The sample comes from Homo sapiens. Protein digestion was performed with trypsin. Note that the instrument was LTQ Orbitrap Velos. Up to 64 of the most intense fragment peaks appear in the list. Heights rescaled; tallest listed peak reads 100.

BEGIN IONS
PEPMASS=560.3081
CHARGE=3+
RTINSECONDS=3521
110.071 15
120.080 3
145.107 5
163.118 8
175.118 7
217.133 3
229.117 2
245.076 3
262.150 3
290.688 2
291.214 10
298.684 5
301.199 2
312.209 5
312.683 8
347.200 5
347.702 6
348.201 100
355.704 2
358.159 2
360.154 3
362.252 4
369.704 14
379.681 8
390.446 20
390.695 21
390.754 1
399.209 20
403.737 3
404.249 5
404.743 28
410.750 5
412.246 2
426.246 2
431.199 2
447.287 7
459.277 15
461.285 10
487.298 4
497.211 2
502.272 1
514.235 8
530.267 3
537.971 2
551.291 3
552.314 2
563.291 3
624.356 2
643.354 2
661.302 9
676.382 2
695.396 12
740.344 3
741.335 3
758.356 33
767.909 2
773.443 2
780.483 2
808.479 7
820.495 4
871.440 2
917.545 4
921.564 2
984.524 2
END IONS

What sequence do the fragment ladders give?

Converting the precursor at m/z 560.3081 (3+) to neutral mass gives 1677.902 Da.

y series, reading in from the C-terminus, initial value water plus a proton (19.018):
y1 175.118: +156.100 = R
y2 262.150: +87.032 = S
y3 399.209: +137.059 = H
y4 514.235: +115.026 = D
y5 661.302: +147.067 = F
y6 758.356: +97.054 = P
y7 871.440: +113.084 = L/I
y8 984.524: +113.084 = L/I
From the last y ion to the whole peptide (MH+): 694.39 = residues not identified by this step

From a start of one proton (1.007), the b ions read from the N-terminal end:
b 695.396: +694.389 = residues not identified by this step
b 808.479: +113.083 = L/I
b 921.564: +113.085 = L/I

Reading, N- to C-terminus: <694.389>LLPFDHSR (unresolved stretches are given as masses). Read L as L or I.

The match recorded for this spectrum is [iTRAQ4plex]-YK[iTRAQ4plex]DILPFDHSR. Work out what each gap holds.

694.389: [iTRAQ4plex]-YK[iTRAQ4plex]D, 694.389 by calculation
Peptide mass: 1677.908 Da (calculated).

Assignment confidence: 99%
Peaks accounted for: 110.071 = H immonium, 120.080 = F immonium, 145.107 = whole tag, 175.118 = y1, 229.117 = DI internal, 262.150 = y2, 290.688 = b2^2, 348.201 = b3^2, 360.154 = PFD internal, 379.681 = y6^2, 399.209 = y3, 404.743 = b4^2, 461.285 = b5^2, 497.211 = y4-NH3, 514.235 = y4, 661.302 = y5, 695.396 = b3, 740.344 = y6-H2O, 741.335 = y6-NH3, 758.356 = y6, 780.483 = a4, 808.479 = b4, 871.440 = y7, 921.564 = b5, 984.524 = y8